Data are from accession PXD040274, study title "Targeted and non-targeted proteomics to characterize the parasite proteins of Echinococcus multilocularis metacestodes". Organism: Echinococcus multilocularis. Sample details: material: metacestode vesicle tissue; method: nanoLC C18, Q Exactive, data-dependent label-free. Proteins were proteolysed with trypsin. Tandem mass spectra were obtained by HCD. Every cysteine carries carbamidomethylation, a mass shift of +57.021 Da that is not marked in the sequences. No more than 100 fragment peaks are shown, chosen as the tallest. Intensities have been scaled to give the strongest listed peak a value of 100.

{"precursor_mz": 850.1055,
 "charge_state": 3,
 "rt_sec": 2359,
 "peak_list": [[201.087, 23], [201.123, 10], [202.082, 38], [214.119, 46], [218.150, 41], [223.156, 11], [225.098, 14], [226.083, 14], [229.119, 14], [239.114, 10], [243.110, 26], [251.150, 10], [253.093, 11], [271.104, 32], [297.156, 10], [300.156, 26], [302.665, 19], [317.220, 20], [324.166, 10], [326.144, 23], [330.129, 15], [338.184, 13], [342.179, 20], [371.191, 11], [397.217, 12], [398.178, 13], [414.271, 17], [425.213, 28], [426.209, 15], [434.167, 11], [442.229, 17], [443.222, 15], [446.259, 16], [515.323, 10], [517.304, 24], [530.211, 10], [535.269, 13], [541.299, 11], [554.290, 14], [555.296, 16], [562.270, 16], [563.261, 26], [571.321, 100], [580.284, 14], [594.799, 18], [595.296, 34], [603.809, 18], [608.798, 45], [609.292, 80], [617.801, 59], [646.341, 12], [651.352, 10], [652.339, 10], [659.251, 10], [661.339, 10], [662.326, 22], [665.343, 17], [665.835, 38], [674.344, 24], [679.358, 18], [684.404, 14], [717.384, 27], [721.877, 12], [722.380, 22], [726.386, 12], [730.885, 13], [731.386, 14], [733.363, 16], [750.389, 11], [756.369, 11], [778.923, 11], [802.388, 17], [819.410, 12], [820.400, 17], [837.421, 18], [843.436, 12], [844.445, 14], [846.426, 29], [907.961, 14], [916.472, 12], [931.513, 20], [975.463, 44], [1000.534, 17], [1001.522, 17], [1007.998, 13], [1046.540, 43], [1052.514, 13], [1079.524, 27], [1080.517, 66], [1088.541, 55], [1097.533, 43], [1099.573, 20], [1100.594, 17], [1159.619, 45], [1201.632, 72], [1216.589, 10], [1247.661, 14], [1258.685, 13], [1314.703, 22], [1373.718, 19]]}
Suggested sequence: QNVTHVASPYHILLEEAEAEVAK
How sure: 99%
Chemical formula: C113H178N30O37; Monoisotopic mass: 2547.2969 Da; Share of listed intensity explained: 65%; Bonds covered: 19 of 22; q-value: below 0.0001; Species: Echinococcus multilocularis; Precursor neutral mass: 2547.295 Da
Matched peaks: b11-NH3(2+) = 609.292; y11 = 1201.632; b10-NH3 = 1080.517; b11(2+) = 617.801; y10 = 1088.541; internal-NV = 214.119; b11-H2O(2+) = 608.798; y9 = 975.463; b10 = 1097.533; y2 = 218.150; b12-NH3(2+) = 665.835; y8 = 846.426; b4-H2O = 425.213; y7 = 717.384; b10-H2O = 1079.524; internal-AEV = 300.156; b2 = 243.110; b5-NH3 = 563.261; y5 = 517.304; b12(2+) = 674.344; internal-EA = 201.087; b13-NH3(2+) = 722.380; y12 = 1314.703; b6-NH3 = 662.326; y3 = 317.220; b3 = 342.179; b8 = 837.421; b6 = 679.358; b8-NH3 = 820.400; b12-H2O(2+) = 665.343; b7-NH3 = 733.363; y4 = 446.259; b5-H2O = 562.270; internal-EEA = 330.129; b4 = 443.222; b13(2+)+i = 731.386; b16-NH3(2+) = 907.961; b2-NH3 = 226.083; prec-NH3(3+) = 844.445; b2-H2O = 225.098; internal-EV = 229.119; b5 = 580.284; b18-NH3(2+) = 1007.998; internal-VTH = 338.184; b13(2+) = 730.885; y6 = 646.341; b8-H2O = 819.410; b13-H2O(2+) = 721.877; b16(2+) = 916.472; b15-NH3(2+) = 843.436; y13(2+) = 726.386; internal-AEVA = 371.191; internal-HI-CO = 223.156; b14-NH3(2+) = 778.923; b7 = 750.389; y2-NH3 = 201.123; b11-H2O = 1216.589; b3-H2O = 324.166; internal-TH = 239.114; b6-H2O = 661.339; internal-HI = 251.150